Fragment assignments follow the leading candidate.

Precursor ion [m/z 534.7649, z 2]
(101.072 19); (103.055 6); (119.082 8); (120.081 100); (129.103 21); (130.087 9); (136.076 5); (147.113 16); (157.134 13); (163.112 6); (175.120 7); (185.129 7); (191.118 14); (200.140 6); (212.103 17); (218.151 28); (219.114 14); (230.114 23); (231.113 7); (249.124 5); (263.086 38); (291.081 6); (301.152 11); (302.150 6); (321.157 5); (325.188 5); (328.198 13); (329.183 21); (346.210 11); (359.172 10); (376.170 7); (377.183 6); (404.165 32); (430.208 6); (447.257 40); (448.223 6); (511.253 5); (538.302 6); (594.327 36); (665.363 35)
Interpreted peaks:
120.081  immonium F
447.257  y4
263.086  a2
594.327  y5
665.363  y6
404.165  b3
218.151  y2
230.114  internal TQ
329.183  y3-NH3
129.103  y1-H2O
101.072  immonium Q
212.103  internal TQ-H2O
147.113  y1
219.114  internal AF
191.118  internal AF-CO
328.198  y3-H2O
157.134  internal LA-CO
301.152  internal TQA
346.210  y3
359.172  internal FTQ-H2O
130.087  y1-NH3
376.170  a3
185.129  internal LA
231.113  internal FT-H2O
377.183  internal FTQ
291.081  b2
448.223  internal AFTQ
200.140  y2-H2O
249.124  internal FT
Proposed sequence: C(+39.99)FLAFTQAK - 75% or other - 25%
Measured neutral mass: 1067.515 Da

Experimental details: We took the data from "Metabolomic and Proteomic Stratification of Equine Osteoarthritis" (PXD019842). The sample originates from Equus caballus. The sample: material: synovial fluid; extract: native (no depletion). Cleavage enzyme: trypsin. The experiment used Q Exactive as its mass spectrometer.